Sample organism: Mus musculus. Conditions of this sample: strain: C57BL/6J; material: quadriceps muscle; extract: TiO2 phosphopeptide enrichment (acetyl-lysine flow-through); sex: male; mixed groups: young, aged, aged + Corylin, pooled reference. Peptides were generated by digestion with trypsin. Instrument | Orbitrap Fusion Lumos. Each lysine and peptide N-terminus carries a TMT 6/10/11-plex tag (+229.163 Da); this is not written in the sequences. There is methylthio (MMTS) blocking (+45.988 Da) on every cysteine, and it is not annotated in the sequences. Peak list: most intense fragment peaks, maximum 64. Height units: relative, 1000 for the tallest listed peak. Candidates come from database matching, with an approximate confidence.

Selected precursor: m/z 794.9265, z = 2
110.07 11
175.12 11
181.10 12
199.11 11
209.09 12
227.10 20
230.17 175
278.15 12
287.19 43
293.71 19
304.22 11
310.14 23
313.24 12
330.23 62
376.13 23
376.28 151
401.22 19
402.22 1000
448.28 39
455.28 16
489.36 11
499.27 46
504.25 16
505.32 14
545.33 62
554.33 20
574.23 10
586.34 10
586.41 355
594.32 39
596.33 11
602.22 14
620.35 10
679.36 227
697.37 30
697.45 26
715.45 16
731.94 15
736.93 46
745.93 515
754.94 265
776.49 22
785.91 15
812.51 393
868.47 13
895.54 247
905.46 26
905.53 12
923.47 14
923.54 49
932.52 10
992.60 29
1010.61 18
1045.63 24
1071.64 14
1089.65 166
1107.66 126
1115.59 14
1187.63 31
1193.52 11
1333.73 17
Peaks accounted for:
  376.28 y1+ +K
  489.36 y2+ +L
  586.41 y3+ +P
  715.45 y4+ +E
  812.51 y5+ +P
  1187.63 y8+ +PPT[+79.9663]
  594.32 y8++
  287.19 b1+ +G
  402.22 b2+ +D
  499.27 b3+ +P
  596.33 b4+ +P
  697.45 y4-H2O+
  895.54 y6-H3PO4+
  448.28 y6-H3PO4++
  992.60 y7-H3PO4+
  1089.65 y8-H3PO4+
  545.33 y8-H3PO4++
  679.36 b5-H3PO4+
  905.46 b7-H3PO4+
  1115.59 b9-H3PO4+
  745.93 prec-H3PO4++
  785.91 prec-H2O++
  199.11 int. PE-CO
  209.09 int. PE-H2O
  227.10 int. PE
  310.14 int. DPP
  376.13 int. PPT[+79.9663]
  602.22 int. PPT[+79.9663]PE
  230.17 intact tag
Top candidate: GDPPT[+79.9663]PEPLK, 0.99
Modifications: phosphorylation on T5
Chemical formula: C63[13C]8H116N13[15N]2O23P
Monoisotopic mass: 1587.8315 Da
Error: +4.4 ppm
Intensity explained: 80%
Backbone bonds with an ion: 9 of 9
Observed mass: 1587.838 Da
Specificity: one end was not made by the enzyme
Order not fixed by the main ion series: none